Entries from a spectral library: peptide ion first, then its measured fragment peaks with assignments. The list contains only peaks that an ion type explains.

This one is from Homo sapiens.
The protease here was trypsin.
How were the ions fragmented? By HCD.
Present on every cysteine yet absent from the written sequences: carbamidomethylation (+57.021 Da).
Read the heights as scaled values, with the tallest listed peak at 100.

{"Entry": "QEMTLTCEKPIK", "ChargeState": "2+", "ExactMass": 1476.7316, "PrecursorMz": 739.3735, "peak_list": [[129.102, 40, "y1-H2O"], [130.086, 23, "y1-NH3"], [147.113, 43, "y1"], [183.149, 22, "internal-PI-CO"], [187.144, 16, "internal-TL-CO"], [211.144, 18, "internal-PI"], [215.139, 17, "internal-TL"], [230.113, 49, "a2"], [240.097, 52, "b2-H2O"], [241.082, 22, "b2-NH3"], [258.108, 69, "b2"], [262.085, 21, "internal-TC"], [290.080, 25, "internal-CE"], [357.249, 100, "y3"], [371.137, 20, "b3-H2O"], [372.121, 31, "b3-NH3"], [389.149, 20, "b3"], [391.128, 26, "internal-TCE"], [418.174, 24, "internal-CEK"], [472.186, 23, "b4-H2O"], [473.169, 47, "b4-NH3"], [485.343, 44, "y4"], [519.221, 16, "internal-TCEK"], [614.389, 21, "y5"], [730.366, 69, "p-H2O²⁺"], [774.416, 45, "y6"], [875.464, 99, "y7"], [988.546, 56, "y8"], [1089.597, 60, "y9"], [1103.480, 18, "b9-H2O"], [1220.635, 49, "y10"]]}
Probability correct: 99%

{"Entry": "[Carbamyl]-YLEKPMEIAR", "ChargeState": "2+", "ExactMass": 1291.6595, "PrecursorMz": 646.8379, "peak_list": [[102.056, 7, "Imm-E"], [112.087, 5, "Imm-R-NH3"], [136.076, 35, "Imm-Y"], [175.119, 25, "y1"], [179.081, 28, "a1"], [207.076, 40, "b1"], [229.100, 5, "internal-PM"], [240.134, 34, "internal-EK-H2O"], [243.135, 7, "internal-LE"], [258.145, 7, "internal-EK"], [320.161, 12, "b2"], [358.143, 6, "internal-PME"], [359.242, 7, "y3"], [422.738, 7, "y7²⁺"], [619.322, 6, "y5"], [716.376, 100, "y6"], [844.468, 18, "y7"], [955.499, 4, "y8-H2O"], [973.512, 16, "y8"]]}
Probability correct: 99%

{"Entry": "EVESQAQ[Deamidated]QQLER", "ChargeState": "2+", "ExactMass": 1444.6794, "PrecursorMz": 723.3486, "peak_list": [[175.119, 24, "y1"], [199.072, 11, "internal-ES-H2O"], [201.124, 53, "a2"], [211.108, 29, "b2-H2O"], [216.098, 13, "internal-SQ"], [217.082, 8, "internal-ES"], [229.119, 32, "b2"], [304.162, 28, "y2"], [327.130, 18, "internal-ESQ-H2O"], [340.151, 22, "b3-H2O"], [345.141, 5, "internal-ESQ"], [358.161, 14, "b3"], [416.179, 5, "internal-ESQA"], [417.246, 29, "y3"], [427.182, 11, "b4-H2O"], [492.250, 6, "y8-H2O²⁺"], [545.307, 26, "y4"], [555.242, 9, "b5-H2O"], [626.277, 16, "b6-H2O"], [644.289, 5, "b6"], [673.364, 43, "y5"], [784.389, 5, "y6-H2O"], [802.406, 55, "y6"], [856.421, 6, "y7-NH3"], [873.445, 100, "y7"], [984.476, 11, "y8-NH3"], [1001.503, 27, "y8"], [1071.512, 7, "y9-NH3"], [1088.537, 59, "y9"], [1199.565, 5, "y10-H2O"], [1217.577, 35, "y10"]]}
Probability correct: 95%

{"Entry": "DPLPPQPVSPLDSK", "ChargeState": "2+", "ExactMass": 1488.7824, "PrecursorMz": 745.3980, "peak_list": [[101.071, 26, "Imm-Q"], [129.102, 99, "y1-H2O"], [130.086, 32, "y1-NH3"], [147.113, 46, "y1"], [183.149, 28, "internal-PL-CO"], [185.092, 36, "a2"], [198.124, 17, "internal-PQ-CO"], [211.144, 21, "internal-PL"], [213.087, 68, "b2"], [216.135, 15, "y2-H2O"], [226.119, 52, "internal-PQ"], [234.145, 82, "y2"], [308.162, 52, "b3-H2O"], [323.172, 46, "internal-PPQ"], [326.172, 34, "b3"], [349.170, 16, "y3"], [413.203, 15, "internal-SPLD"], [519.292, 18, "internal-PPQPV"], [559.310, 46, "y5"], [582.816, 90, "y11²⁺"], [606.323, 20, "internal-PPQPVS"], [609.325, 19, "internal-PVSPLD"], [646.340, 34, "y6"], [842.463, 100, "y8"], [931.489, 53, "b9"], [1067.573, 32, "y10"], [1164.635, 47, "y11"]]}
Probability correct: 99%

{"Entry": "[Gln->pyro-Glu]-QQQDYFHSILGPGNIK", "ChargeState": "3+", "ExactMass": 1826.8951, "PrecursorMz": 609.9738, "peak_list": [[110.072, 24, "Imm-H"], [120.082, 13, "Imm-F"], [129.103, 20, "y1-H2O"], [136.076, 27, "Imm-Y"], [147.114, 16, "y1"], [212.104, 22, "a2"], [240.099, 56, "b2"], [244.094, 17, "internal-QD"], [264.662, 20, "y5²⁺"], [285.135, 19, "internal-FH"], [351.132, 16, "b3-NH3"], [368.159, 25, "b3"], [431.264, 10, "y4"], [466.157, 14, "b4-NH3"], [483.185, 28, "b4"], [518.304, 38, "y10²⁺"], [528.316, 50, "y5"], [585.338, 100, "y6"], [591.840, 13, "y11²⁺"], [673.370, 10, "y12²⁺"], [673.870, 12, "y12²⁺ M+1"], [698.424, 76, "y7"], [730.883, 25, "y13²⁺"], [786.402, 25, "y14-NH3²⁺"], [811.510, 12, "y8"], [898.542, 40, "y9"], [1000.391, 12, "b8-NH3"], [1017.406, 18, "b8"], [1112.485, 11, "b9-H2O"], [1130.492, 11, "b9"]]}
Probability correct: 99%